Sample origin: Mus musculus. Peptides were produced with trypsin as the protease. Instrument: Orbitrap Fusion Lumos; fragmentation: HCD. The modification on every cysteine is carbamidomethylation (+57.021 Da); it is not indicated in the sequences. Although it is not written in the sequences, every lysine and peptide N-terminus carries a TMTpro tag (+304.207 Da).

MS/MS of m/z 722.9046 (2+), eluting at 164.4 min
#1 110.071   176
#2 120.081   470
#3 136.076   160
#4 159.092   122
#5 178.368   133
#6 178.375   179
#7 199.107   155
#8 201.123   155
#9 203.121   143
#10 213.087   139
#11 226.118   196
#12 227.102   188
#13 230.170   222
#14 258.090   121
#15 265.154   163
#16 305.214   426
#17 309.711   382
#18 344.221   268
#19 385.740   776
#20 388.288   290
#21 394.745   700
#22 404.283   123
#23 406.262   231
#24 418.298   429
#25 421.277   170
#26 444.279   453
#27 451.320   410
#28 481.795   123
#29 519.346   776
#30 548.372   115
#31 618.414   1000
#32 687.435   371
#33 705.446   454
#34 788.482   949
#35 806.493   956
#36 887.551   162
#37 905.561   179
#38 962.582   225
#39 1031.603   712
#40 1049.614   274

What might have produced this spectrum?
* TLVSTVGSMVF, probability 99%

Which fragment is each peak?
265.15 is y2, 406.26 is b1, 519.35 is b2, 618.41 is b3, 705.45 is b4, 806.49 is b5, 905.56 is b6, 962.58 is b7, 1049.61 is b8, 687.44 is b4-H2O, 788.48 is b5-H2O, 887.55 is b6-H2O, 1031.60 is b8-H2O, 201.12 is internal TV, 120.08 is imm F, 305.21 is intact tag

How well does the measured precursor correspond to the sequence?
Calc. m/z 722.9057, error -1.5 ppm.